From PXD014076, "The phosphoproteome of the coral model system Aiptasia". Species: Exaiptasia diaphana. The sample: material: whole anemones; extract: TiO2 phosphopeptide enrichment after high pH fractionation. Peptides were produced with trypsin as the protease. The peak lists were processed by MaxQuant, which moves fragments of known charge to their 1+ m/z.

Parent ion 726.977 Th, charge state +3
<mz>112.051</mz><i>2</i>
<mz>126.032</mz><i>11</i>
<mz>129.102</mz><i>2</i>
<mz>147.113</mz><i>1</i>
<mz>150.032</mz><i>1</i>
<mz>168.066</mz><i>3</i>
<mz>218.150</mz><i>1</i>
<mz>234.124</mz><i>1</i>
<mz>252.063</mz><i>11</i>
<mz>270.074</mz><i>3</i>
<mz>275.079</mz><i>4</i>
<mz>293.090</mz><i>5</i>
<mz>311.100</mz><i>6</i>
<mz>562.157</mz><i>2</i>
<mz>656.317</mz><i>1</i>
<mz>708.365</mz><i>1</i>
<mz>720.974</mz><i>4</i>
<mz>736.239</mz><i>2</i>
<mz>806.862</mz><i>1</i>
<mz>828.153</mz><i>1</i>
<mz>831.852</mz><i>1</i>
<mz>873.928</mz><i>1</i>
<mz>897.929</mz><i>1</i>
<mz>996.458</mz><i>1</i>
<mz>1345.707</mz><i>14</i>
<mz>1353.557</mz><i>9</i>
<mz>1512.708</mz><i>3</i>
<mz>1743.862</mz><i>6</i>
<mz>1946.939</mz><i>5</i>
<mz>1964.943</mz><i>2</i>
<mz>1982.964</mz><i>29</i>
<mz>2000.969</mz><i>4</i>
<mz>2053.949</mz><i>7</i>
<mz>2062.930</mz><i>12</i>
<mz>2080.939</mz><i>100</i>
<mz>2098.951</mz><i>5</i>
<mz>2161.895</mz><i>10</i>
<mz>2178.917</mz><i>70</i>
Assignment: RNS(+79.97)NDS(+79.97)PSRTPVSNSTTAK
Certainty: 75%
Not ruled out: RNS(+79.97)NDSPSRT(+79.97)PVSNSTTAK (prob. 10%)
Measured neutral mass: 2177.909 Da
Peak labels under the best match:
129.102  y1-H2O+
147.113  y1+
218.150  y2+
720.974  precursor-H2O+++
736.239  b6-H3PO4+
1345.707  y13+
1512.708  y14+
2178.917  precursor+